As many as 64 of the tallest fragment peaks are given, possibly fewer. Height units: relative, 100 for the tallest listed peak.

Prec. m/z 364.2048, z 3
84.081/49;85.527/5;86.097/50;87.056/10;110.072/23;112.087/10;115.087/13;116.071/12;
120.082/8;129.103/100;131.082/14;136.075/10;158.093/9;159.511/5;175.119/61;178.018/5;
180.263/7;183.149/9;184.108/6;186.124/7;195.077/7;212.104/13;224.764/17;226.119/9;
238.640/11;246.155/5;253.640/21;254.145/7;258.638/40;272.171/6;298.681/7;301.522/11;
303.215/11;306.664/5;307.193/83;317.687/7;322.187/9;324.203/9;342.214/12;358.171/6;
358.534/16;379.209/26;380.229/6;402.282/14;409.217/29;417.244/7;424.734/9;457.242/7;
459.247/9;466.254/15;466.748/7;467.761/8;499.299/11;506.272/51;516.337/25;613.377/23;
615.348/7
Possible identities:
* GGKVDKPSFR 0.99
PTMs: none | Calculated mass: 1089.5931 Da | Precursor mass error: -0.5 ppm | Bonds covered: 7 of 9 | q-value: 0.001 | Protein's organism: Streptomyces peucetius | Observed mass: 1089.593 Da | Specificity: one end was not made by the enzyme
Interpreted peaks: 84.081 is imm. K-NH3, 87.056 is a2, 112.087 is imm. R-NH3, 120.082 is imm. F, 158.093 is y1-NH3, 175.119 is y1, 226.119 is b3-NH3, 253.640 is y4 2+, 317.687 is y5 2+, 322.187 is y2, 324.203 is b4-H2O, 342.214 is b4, 409.217 is y3, 424.734 is y7 2+, 457.242 is b5, 506.272 is y4

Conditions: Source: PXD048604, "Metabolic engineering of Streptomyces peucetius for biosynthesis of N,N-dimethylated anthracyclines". Source species: Streptomyces peucetius subsp. caesius. The enzyme used for digestion was trypsin. For these measurements the instrument was Q Exactive HF and fragmentation was done by HCD.